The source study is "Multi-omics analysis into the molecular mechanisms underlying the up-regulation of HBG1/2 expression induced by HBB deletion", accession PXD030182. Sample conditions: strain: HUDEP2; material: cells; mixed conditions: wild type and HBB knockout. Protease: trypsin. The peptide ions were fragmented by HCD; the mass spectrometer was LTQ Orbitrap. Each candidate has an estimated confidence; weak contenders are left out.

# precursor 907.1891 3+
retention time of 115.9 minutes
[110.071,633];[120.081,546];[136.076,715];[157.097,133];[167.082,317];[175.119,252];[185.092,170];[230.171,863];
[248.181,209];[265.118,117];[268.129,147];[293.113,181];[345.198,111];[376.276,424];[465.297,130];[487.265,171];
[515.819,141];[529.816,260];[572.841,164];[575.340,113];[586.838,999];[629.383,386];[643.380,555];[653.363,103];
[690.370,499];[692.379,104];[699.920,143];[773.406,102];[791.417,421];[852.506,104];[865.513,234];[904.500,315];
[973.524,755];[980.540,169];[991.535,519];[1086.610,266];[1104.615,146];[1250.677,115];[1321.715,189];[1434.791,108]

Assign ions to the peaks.
136.076  immonium Y
175.119  y1
230.171  intact tag
345.198  b1
465.297  b4²⁺
529.816  b5²⁺
586.838  b6²⁺
643.380  b7²⁺
653.363  y5
699.920  b8²⁺
865.513  y7
980.540  y8
1250.677  y11
1321.715  y12
1434.791  y13

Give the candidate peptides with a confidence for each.
[TMT6plex]-DK[TMT6plex]VQENLLANGVDLVTYITR [confident]